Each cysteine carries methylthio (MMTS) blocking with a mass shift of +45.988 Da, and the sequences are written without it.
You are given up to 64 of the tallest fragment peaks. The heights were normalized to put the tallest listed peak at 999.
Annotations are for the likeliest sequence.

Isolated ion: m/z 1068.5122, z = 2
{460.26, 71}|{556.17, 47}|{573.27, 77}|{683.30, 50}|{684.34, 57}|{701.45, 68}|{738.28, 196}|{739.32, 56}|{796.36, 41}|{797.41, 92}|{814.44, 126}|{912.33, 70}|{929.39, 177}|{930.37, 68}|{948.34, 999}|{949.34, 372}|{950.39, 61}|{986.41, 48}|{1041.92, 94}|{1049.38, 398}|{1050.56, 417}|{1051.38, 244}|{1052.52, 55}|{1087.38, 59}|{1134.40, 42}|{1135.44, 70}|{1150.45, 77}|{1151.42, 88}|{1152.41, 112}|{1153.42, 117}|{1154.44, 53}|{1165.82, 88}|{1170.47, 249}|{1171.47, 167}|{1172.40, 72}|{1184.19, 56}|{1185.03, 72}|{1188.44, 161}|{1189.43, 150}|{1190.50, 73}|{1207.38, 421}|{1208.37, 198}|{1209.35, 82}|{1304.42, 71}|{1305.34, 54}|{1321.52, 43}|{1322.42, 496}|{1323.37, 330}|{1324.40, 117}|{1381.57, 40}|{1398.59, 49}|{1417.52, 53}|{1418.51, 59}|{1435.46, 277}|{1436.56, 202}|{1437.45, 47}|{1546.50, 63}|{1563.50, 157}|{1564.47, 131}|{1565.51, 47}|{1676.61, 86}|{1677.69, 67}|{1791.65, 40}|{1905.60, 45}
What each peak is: [(948.34, "y8"), (1322.42, "y12"), (1207.38, "y11"), (1049.38, "y9"), (949.34, "y8 iso1"), (1323.37, "y12 iso1"), (1435.46, "y13"), (1170.47, "b11-H2O"), (1436.56, "y13 iso1"), (1208.37, "y11 iso1"), (738.28, "y6"), (929.39, "b8"), (1188.44, "b11"), (1563.50, "y14"), (1564.47, "y14 iso1"), (814.44, "b7"), (797.41, "b7-NH3"), (1676.61, "b15 or y15"), (573.27, "b5"), (1150.45, "y10"), (1304.42, "y12-H2O"), (912.33, "b8-NH3"), (701.45, "b6"), (1546.50, "y14-NH3"), (1418.51, "y13-NH3"), (1087.38, "b10"), (684.34, "b6-NH3"), (739.32, "y6 iso1"), (1417.52, "y13-H2O"), (683.30, "b6-H2O"), (1398.59, "b13"), (986.41, "b9"), (556.17, "b5-NH3"), (796.36, "b7-H2O"), (1381.57, "b13-NH3"), (1791.65, "b16")]
Leading candidate: TNMLLQLDGTTPICEDIGR
Confidence: 99%
Mass error: +1.8 ppm
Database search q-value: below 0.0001
Taxon: Bemisia tabaci
Precursor neutral mass: 2135.010 Da

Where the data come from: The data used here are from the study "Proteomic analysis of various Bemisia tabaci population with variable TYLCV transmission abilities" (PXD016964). The sample derives from Bemisia tabaci. Conditions of this sample: material: whole adult insects; medium: cotton seedlings. The protein sample was treated with trypsin for digestion. The instrument used was LTQ Orbitrap Velos. Low-resolution MS/MS; allow 0.5 m/z on fragment masses.